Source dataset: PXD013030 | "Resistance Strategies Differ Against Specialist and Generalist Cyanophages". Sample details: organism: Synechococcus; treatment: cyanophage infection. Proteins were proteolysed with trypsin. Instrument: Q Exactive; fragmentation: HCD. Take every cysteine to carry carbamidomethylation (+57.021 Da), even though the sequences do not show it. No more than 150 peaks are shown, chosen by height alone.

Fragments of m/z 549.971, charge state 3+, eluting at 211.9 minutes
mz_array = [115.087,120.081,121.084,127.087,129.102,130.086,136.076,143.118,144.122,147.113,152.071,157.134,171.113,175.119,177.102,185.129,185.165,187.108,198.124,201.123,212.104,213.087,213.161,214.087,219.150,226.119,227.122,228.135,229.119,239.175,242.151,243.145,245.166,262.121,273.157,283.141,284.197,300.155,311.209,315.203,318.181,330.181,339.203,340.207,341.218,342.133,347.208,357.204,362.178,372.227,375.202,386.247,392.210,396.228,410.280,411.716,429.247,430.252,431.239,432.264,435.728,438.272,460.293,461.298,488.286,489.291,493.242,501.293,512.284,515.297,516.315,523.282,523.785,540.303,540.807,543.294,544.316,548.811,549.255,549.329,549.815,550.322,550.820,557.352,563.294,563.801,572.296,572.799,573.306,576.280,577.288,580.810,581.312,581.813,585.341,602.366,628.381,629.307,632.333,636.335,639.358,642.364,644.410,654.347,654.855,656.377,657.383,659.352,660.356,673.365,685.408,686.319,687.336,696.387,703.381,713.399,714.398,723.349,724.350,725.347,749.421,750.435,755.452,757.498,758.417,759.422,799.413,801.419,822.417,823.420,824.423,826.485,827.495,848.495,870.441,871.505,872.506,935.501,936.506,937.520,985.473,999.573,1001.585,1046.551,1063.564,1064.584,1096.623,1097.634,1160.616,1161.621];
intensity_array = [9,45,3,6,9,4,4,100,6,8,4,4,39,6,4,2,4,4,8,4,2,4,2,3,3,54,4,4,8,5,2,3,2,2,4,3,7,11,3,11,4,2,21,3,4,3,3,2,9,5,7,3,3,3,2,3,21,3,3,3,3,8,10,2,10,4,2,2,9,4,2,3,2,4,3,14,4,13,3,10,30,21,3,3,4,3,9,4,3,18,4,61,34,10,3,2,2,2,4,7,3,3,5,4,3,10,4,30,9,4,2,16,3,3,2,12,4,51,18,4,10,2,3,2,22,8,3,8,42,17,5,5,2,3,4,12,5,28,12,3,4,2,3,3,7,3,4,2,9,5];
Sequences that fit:
  GILGFPQIVFM[+15.9949]GGPAK | high
Chemical formula: C78H122N18O19S | Explained intensity: 70% | Cleavages seen: 13 of 15 | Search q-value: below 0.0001
Peak labels:
  120.081 imm(F)
  121.084 imm(F) isotope
  129.102 y1-H2O
  130.086 y1-NH3
  143.118 a2
  144.122 a2 isotope
  147.113 y1
  171.113 b2
  185.165 internal IV-CO
  198.124 internal PQ-CO
  201.123 y2-NH3
  212.104 internal GGP
  213.161 internal IV
  226.119 internal PQ
  227.122 internal PQ isotope
  242.151 internal QI
  283.141 internal GGPA
  284.197 b3
  315.203 y3
  318.181 internal LGF
  330.181 y7-CH4SO++
  339.203 internal PQI
  340.207 internal PQI isotope
  341.218 b4
  362.178 y7++
  372.227 y4
  411.716 y8++
  429.247 y5
  430.252 y5 isotope
  438.272 internal PQIV
  460.293 a5
  461.298 a5 isotope
  488.286 b5
  489.291 b5 isotope
  512.284 y6-CH4SO
  548.811 y11-CH4SO++
  572.296 y11-NH3++
  572.799 y11-NH3++ isotope
  573.306 y11-NH3++ 2nd isotope
  576.280 y6
  577.288 y6 isotope
  580.810 y11++
  581.312 y11++ isotope
  581.813 y11++ 2nd isotope
  585.341 b6
  654.347 y12++
  659.352 y7-CH4SO
  660.356 y7-CH4SO isotope
  685.408 a7
  713.399 b7
  714.398 b7 isotope
  723.349 y7
  724.350 y7 isotope
  758.417 y8-CH4SO
  759.422 y8-CH4SO isotope
  822.417 y8
  823.420 y8 isotope
  824.423 y8 2nd isotope
  826.485 b8
  827.495 b8 isotope
  871.505 y9-CH4SO
  872.506 y9-CH4SO isotope
  935.501 y9
  936.506 y9 isotope
  1063.564 y10
  1096.623 y11-CH4SO
  1097.634 y11-CH4SO isotope
  1160.616 y11
  1161.621 y11 isotope